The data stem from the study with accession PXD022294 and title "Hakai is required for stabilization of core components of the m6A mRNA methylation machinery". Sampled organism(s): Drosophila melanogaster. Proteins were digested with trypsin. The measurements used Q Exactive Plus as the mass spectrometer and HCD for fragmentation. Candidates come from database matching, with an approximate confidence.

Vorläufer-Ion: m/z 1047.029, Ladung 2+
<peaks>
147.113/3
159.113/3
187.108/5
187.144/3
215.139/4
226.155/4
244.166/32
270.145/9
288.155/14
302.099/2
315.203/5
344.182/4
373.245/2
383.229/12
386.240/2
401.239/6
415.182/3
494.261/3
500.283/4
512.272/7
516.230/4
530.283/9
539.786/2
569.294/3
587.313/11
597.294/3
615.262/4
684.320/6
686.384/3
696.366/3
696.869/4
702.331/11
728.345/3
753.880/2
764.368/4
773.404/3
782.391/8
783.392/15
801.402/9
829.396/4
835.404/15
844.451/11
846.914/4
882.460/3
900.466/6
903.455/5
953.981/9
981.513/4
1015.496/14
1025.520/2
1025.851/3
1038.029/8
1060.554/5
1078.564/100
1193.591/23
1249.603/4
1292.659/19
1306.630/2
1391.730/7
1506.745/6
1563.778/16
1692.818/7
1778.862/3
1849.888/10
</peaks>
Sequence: SVTLEGDVVDPHGTVSGGAAPK
Probability correct: 99%
Alternative assignments: none
Mods: none; Formula: C89H145N25O33; Monoisotopic mass: 2092.0437 Da; Intensity explained: 90%; Bonds covered: 18 of 21; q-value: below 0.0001; Observed mass: 2092.043 Da
Labelled peaks:
147.11,y(1)+
244.17,y(2)+
315.20,y(3)+
386.24,y(4)+
500.28,y(6)+
686.38,y(8)+
844.45,y(10)+
981.51,y(11)+
1078.56,y(12)+
539.79,y(12)++
1193.59,y(13)+
597.29,y(13)++
1292.66,y(14)+
1391.73,y(15)+
696.37,y(15)++
1563.78,y(17)+
782.39,y(17)++
1692.82,y(18)+
846.91,y(18)++
903.46,y(19)++
953.98,y(20)++
187.11,b(2)+
288.16,b(3)+
401.24,b(4)+
530.28,b(5)+
702.33,b(7)+
801.40,b(8)+
900.47,b(9)+
1015.50,b(10)+
1249.60,b(12)+
1306.63,b(13)+
1506.75,b(15)+
753.88,b(15)++
1778.86,b(19)+
1849.89,b(20)+
226.16,y(2)-H2O+
1060.55,y(12)-H2O+
270.15,b(3)-H2O+
383.23,b(4)-H2O+
512.27,b(5)-H2O+
569.29,b(6)-H2O+
684.32,b(7)-H2O+
783.39,b(8)-H2O+
882.46,b(9)-H2O+
159.11,a(2)+
373.25,a(4)+
773.40,a(8)+
1038.03,p-H2O++
187.14,TL-CO internal
215.14,TL internal
302.10,EGD internal
344.18,TLE internal
415.18,LEGD internal
696.87,y(15)++ isotope